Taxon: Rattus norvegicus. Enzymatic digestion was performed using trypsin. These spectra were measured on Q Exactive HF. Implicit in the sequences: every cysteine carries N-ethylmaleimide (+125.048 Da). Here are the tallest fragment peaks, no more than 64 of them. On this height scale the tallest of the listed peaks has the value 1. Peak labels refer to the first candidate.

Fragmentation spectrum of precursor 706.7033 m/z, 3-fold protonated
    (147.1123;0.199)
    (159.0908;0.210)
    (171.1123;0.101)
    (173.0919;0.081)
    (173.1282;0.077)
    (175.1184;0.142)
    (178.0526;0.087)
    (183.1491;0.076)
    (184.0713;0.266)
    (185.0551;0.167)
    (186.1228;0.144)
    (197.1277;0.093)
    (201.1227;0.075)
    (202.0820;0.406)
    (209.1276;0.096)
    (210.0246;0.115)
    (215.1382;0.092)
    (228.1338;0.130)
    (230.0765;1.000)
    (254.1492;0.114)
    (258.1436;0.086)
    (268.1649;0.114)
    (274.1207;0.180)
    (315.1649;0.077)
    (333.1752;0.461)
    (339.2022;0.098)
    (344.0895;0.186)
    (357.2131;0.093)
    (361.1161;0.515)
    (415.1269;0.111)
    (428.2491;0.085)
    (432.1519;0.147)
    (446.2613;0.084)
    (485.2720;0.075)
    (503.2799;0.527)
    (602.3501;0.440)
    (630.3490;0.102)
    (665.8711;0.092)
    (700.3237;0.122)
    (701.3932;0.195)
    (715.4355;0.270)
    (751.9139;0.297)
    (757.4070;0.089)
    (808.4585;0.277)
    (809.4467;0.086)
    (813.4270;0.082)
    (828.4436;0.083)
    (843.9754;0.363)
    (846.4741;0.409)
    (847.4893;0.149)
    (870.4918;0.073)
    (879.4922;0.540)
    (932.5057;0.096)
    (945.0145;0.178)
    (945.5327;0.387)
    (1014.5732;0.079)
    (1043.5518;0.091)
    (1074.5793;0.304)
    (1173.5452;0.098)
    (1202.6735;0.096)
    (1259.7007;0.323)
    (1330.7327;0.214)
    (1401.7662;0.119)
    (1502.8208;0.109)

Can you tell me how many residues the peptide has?
Length: 21 residues.

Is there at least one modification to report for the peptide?
No, none to report.

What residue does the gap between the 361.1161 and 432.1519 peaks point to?
The match is alanine (A): gap 71.0358, residue mass 71.0371.

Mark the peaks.
| m/z | ion |
|---|---|
| 147.1123 | y1 |
| 333.1752 | y3 |
| 446.2613 | y4 |
| 503.2799 | y5 |
| 602.3501 | y6 |
| 715.4355 | y7 |
| 846.4741 | y8 |
| 945.5327 | y9 |
| 1074.5793 | y10 |
| 1202.6735 | y11 |
| 1259.7007 | y12 |
| 630.3490 | y12 2+ |
| 1330.7327 | y13 |
| 665.8711 | y13 2+ |
| 1401.7662 | y14 |
| 701.3932 | y14 2+ |
| 1502.8208 | y15 |
| 751.9139 | y15 2+ |
| 808.4585 | y16 2+ |
| 843.9754 | y17 2+ |
| 879.4922 | y18 2+ |
| 945.0145 | y19 2+ |
| 230.0765 | b2 |
| 361.1161 | b3 |
| 432.1519 | b4 |
| 1173.5452 | b12 |
| 258.1436 | y2-H2O |
| 315.1649 | y3-H2O |
| 428.2491 | y4-H2O |
| 485.2720 | y5-H2O |
| 870.4918 | y18-H2O 2+ |
| 344.0895 | b3-NH3 |
| 415.1269 | b4-NH3 |
| 202.0820 | a2 |
| 171.1123 | int(GI) |
| 173.0919 | int(TA) |
| 186.1228 | int(GK) |
| 197.1277 | int(LT-H2O) |
| 215.1382 | int(LT) |
| 228.1338 | int(GIG) |
| 274.1207 | int(MAA) |
| 339.2022 | int(KEV-H2O) |
| 357.2131 | int(KEV) |

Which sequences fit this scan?
NDMAALTAAGKEVMIVGIGEK, very high

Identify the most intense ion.
At m/z 230.0765: b2, corresponding to the first 2 residues (ND), charge 1+.

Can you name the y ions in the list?
y1, y3, y4, y5, y6, y7, y8, y9, y10, y11, y12, y13, y14, y15, y16, y17, y18 and y19.

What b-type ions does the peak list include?
b2, b3, b4 and b12.

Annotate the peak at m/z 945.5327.
The identity of the m/z 945.5327 peak is y9: the last 9 residues (VMIVGIGEK), charge 1+.